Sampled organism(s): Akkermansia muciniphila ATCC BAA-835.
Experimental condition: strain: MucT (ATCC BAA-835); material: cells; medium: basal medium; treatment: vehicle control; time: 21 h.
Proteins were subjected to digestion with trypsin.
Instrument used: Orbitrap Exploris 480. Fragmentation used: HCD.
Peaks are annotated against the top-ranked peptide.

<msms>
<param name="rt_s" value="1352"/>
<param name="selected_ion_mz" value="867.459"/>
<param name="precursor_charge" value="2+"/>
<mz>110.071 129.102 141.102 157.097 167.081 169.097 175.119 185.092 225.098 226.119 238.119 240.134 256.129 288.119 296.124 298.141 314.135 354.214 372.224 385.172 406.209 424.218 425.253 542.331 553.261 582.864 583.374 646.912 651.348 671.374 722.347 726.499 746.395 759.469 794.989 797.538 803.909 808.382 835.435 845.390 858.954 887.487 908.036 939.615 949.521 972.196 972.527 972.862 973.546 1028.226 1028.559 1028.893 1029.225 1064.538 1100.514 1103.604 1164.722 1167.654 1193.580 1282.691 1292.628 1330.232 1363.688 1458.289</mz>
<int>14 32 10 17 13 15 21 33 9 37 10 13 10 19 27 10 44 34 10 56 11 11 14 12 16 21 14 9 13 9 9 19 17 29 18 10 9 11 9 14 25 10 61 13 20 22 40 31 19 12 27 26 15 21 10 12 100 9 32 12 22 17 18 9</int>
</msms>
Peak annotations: {"y1 +R": 175.119, "y8": 949.521, "y11 +GYL": 1282.691, "b2 +HS": 225.098, "y7-NH3": 835.435, "y13-H2O 2+": 746.395, "b12-NH3": 1292.628, "parent-NH3 2+": 858.954, "imm. H": 110.071}
ID: HSQVGYLPQEGIHIR [fairly confident, 90%]
Modified residues: none
Theoretical neutral mass: 1732.9009 Da
Share of listed intensity explained: 11%
Species: Akkermansia muciniphila
Precursor neutral mass: 1732.903 Da
Order not fixed by the main ion series: H1-S2, Q3-V4, G5-L7, P8-I14